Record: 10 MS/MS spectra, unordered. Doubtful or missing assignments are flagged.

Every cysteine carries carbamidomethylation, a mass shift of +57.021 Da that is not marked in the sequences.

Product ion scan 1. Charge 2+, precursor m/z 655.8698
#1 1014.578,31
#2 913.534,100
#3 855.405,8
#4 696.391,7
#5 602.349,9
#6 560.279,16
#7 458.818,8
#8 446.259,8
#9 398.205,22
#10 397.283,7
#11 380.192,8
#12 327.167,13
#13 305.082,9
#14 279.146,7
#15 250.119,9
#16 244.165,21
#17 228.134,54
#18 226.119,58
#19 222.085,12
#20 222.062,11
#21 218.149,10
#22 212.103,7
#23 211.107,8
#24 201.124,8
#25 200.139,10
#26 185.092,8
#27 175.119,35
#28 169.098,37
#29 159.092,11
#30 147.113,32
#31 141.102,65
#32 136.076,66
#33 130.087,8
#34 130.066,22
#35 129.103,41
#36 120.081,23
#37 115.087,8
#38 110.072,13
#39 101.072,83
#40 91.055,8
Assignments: 101.072 = immonium Q, 129.103 = y1-18, 130.087 = y1-17, 141.102 = a2, 147.113 = y1, 169.098 = b2, 200.139 = y2-18, 201.124 = y2-17, 218.149 = y2, 279.146 = b3-18, 327.167 = internal PQT, 380.192 = b4-18, 398.205 = b4, 446.259 = y4, 602.349 = y6, 913.534 = y9, 1014.578 = y10
Leading candidate: APQTPLTGVEVAK
Match probability: 99%

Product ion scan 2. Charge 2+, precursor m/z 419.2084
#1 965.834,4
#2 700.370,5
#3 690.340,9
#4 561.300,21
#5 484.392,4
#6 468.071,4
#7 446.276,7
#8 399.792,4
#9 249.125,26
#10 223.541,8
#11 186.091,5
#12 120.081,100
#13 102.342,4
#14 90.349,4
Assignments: 120.081 = immonium F, 249.125 = a2, 446.276 = y4, 561.300 = y5, 690.340 = y6
Leading candidate: FEDTIGR
Match probability: 98%

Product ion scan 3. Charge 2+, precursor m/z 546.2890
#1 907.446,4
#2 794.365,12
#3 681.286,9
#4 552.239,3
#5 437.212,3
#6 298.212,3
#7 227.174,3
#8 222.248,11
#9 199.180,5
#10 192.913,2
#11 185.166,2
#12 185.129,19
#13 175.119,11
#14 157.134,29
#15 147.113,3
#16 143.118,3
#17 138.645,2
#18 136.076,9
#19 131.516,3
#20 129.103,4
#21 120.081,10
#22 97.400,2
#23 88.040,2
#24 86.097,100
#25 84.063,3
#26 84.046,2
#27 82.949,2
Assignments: 84.046 = immonium E-18, 86.097 = immonium L/I, 88.040 = immonium D, 120.081 = immonium F, 157.134 = a2, 175.119 = y1, 185.129 = b2, 199.180 = internal LI-28, 227.174 = internal LI, 298.212 = b3, 437.212 = y3, 552.239 = y4, 681.286 = y5, 794.365 = y6, 907.446 = y7
Leading candidate: ALILEDFDR
Match probability: 99%

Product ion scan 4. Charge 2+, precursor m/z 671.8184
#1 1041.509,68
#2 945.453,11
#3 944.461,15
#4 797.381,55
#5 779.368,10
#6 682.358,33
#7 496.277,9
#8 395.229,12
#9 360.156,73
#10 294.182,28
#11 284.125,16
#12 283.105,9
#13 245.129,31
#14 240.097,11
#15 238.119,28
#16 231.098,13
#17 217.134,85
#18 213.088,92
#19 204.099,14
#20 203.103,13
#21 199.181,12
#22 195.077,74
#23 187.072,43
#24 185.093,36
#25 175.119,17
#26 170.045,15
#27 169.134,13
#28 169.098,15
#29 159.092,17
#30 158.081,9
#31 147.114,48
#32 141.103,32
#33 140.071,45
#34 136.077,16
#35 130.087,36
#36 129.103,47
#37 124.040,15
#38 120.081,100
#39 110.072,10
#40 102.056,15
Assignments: 102.056 = a1, 120.081 = immonium F, 129.103 = y1-18, 130.087 = y1-17, 141.103 = internal AP-28, 147.114 = y1, 159.092 = immonium W, 169.098 = internal AP, 203.103 = a2, 213.088 = b2-18, 217.134 = internal PF-28, 231.098 = b2, 245.129 = internal PF, 284.125 = b3-18, 294.182 = y2, 360.156 = internal PFD, 395.229 = y3, 496.277 = y4, 682.358 = y5, 779.368 = y6-18, 797.381 = y6, 944.461 = y7, 1041.509 = y8
Leading candidate: ETAPFDWTTFK
Match probability: 99%

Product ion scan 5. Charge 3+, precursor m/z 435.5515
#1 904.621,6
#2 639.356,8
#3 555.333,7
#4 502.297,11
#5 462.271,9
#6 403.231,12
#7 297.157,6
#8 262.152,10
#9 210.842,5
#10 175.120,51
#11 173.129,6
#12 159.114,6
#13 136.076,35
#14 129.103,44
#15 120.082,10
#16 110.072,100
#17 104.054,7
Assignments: 104.054 = immonium M, 110.072 = immonium H, 136.076 = immonium Y, 175.120 = y1, 403.231 = y3, 502.297 = y4, 639.356 = y5
Leading candidate: KMENYHVLDR
Match probability: 90%

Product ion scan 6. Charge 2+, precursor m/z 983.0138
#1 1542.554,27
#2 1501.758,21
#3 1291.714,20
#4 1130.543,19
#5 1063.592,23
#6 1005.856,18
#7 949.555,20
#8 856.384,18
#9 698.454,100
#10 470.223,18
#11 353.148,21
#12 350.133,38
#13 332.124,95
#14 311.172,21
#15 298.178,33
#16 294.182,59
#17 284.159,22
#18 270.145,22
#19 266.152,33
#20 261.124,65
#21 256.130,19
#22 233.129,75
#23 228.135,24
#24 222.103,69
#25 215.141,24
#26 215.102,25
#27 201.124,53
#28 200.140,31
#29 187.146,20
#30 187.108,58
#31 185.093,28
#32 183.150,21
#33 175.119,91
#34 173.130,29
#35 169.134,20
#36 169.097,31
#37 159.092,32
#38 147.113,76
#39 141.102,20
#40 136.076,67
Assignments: 175.119 = y1, 187.108 = a2, 215.102 = b2, 298.178 = internal PSL, 698.454 = y6, 949.555 = y8, 1063.592 = y9, 1291.714 = y11
Leading candidate: DVSCVLDLNHNPSLLIR
Match probability: 90%

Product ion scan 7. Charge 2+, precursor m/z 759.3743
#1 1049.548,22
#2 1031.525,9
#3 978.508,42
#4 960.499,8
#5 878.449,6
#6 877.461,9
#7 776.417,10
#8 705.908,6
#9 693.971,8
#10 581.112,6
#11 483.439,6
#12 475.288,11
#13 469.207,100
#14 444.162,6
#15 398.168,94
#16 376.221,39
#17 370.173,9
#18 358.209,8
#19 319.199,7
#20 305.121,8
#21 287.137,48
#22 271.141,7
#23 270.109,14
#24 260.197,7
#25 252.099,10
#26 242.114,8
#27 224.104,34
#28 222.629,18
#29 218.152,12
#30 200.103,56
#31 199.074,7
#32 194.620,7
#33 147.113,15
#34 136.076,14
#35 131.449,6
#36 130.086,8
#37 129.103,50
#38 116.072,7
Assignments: 129.103 = y1-18, 130.086 = y1-17, 147.113 = y1, 199.074 = b2, 200.103 = internal AQ, 218.152 = y2, 242.114 = a3, 252.099 = b3-18, 270.109 = b3, 271.141 = internal AQA, 287.137 = internal SAQ, 319.199 = y3, 358.209 = y4-18, 370.173 = a4, 376.221 = y4, 398.168 = b4, 469.207 = b5, 475.288 = y5, 776.417 = y8, 877.461 = y9, 960.499 = y10-18, 978.508 = y10, 1049.548 = y11
Leading candidate: [-17.0265]-QSAQAATTSDVVGTAK
Match probability: 99%

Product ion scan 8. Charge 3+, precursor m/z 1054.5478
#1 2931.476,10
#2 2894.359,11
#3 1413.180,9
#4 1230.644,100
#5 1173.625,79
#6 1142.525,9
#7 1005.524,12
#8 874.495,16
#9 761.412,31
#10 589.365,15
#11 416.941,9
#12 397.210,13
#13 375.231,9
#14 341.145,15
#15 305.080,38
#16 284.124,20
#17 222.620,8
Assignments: 284.124 = internal PGE, 341.145 = internal GPGE, 375.231 = y3, 589.365 = y5, 761.412 = y7, 874.495 = y8, 1173.625 = y11, 1230.644 = y12
Leading candidate: LVAGGEMGTSTFTGPGELLLGPAMLGDITSLR
Match probability: 60%
Also possible: other - 40%

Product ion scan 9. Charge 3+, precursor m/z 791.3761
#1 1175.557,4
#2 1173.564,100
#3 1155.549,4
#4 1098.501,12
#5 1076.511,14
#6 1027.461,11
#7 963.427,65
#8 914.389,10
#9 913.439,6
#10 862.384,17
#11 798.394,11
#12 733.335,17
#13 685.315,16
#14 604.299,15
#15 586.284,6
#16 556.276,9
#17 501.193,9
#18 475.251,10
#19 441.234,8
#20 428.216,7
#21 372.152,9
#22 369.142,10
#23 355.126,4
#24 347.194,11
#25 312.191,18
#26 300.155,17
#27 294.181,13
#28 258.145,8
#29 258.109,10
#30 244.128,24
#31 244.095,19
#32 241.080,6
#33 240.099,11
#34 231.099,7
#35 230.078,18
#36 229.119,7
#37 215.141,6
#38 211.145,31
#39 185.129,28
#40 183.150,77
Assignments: 183.150 = internal PL-28, 185.129 = b2, 211.145 = internal PL, 215.141 = internal LT, 229.119 = internal LD, 230.078 = internal DN, 231.099 = internal TE, 240.099 = internal QE-18, 244.095 = internal DQ, 258.109 = internal QE, 258.145 = y2-18, 294.181 = internal TPL-18, 300.155 = b3, 312.191 = internal TPL, 347.194 = y3, 372.152 = internal DQQ, 428.216 = b4, 441.234 = internal PLTE, 475.251 = y4, 501.193 = internal DQQE, 556.276 = b5, 586.284 = y5-18, 604.299 = y5, 685.315 = b6, 733.335 = y6, 798.394 = b7, 862.384 = y7, 913.439 = b8, 963.427 = y8, 1027.461 = b9, 1076.511 = y9, 1098.501 = b10, 1155.549 = y10-18, 1173.564 = y10
Leading candidate: ALDQQEIDNATPLTEEEQAEK
Match probability: 99%

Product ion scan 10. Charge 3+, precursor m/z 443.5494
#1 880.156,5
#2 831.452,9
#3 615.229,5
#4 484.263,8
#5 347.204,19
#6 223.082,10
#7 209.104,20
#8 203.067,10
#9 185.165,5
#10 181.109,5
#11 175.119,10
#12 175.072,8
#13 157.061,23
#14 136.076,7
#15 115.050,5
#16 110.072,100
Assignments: 110.072 = immonium H, 136.076 = immonium Y, 175.072 = a2, 175.119 = y1, 181.109 = internal AH-28, 203.067 = b2, 209.104 = internal AH, 347.204 = y3, 484.263 = y4, 831.452 = y7
Leading candidate: SDSAHAYIHATR
Match probability: 90%

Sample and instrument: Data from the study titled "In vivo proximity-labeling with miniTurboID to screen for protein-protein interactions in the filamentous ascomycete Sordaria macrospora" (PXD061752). The sample was prepared from Sordaria macrospora. Proximity labeling (BioID) with a smaller miniTurboID biotin ligase was tested in the filamentous fungus Sordaria macrospora, using the STRIPAK interactor SCI1 as bait. Strains expressing SCI1-TurboID, SCI1-miniTurboID (complementing a sci1 deletion) or free TurboID (control) were grown in three biological replicates, and biotinylated proteins were enriched and identified by label-free LC-MS. Mycelium grown 3 days in BMM, biotin pulse; lysis, Strep-Tactin affinity capture of biotinylated proteins, SDS-PAGE, in-gel trypsin digestion, C18 StageTips; nanoLC C18 on Q Exactive HF, data-dependent top10 HCD; MaxQuant LFQ. Digestion was done with trypsin. Analysis was carried out on Q Exactive HF. Multiply charged fragments may be listed at their singly charged m/z, since the data were charge-deconvoluted.